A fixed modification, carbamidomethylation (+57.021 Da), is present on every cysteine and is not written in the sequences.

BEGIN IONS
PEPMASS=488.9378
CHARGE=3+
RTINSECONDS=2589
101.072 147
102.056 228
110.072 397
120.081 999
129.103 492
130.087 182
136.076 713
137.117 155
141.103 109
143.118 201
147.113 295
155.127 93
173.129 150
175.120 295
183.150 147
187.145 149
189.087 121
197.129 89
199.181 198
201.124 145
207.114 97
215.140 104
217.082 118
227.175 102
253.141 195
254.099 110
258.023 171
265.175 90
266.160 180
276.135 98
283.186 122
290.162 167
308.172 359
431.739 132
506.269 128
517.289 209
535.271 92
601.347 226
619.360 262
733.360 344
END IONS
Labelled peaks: 101.072 immonium Q; 102.056 immonium E; 110.072 immonium H; 120.081 immonium F; 137.117 y1-18; 143.118 a2; 155.127 y1; 173.129 internal IS-28; 187.145 internal TI-28; 189.087 internal SE-28; 197.129 internal TI-18; 199.181 internal II-28; 201.124 internal IS; 207.114 y3-17(2+); 215.140 internal TI; 217.082 internal SE; 227.175 internal II; 265.175 y2-18; 266.160 y2-17; 276.135 internal FQ; 283.186 y2; 290.162 b3-18; 308.172 b3; 506.269 b5; 517.289 y4; 601.347 b6-18; 619.360 b6; 733.360 y6
Leading candidate: GIHPTIISESFQK(+8.01), probability 99%
Modified residues: a heavy SILAC label on K13
Formula: C60[13C]6H105N15[15N]2O20
Calculated mass: 1463.7864 Da
Precursor error: +3.5 ppm
Share of listed intensity explained: 66%
Bonds covered: 7 of 12
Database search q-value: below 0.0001
Precursor neutral mass: 1463.792 Da
Order taken from the database: G1-H3, P4-T5, S8-E9, S10-F11

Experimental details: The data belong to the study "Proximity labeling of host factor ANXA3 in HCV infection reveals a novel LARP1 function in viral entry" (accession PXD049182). Recorded for this sample: organism: Homo sapiens; hepatitis C virus; strain: Huh7.5; material: cell lysate streptavidin pull-down; extract: biotinylated proteins, streptavidin enrichment, in-gel trypsin digest. Protease used: trypsin. Precursors were fragmented using HCD; instrument: Q Exactive.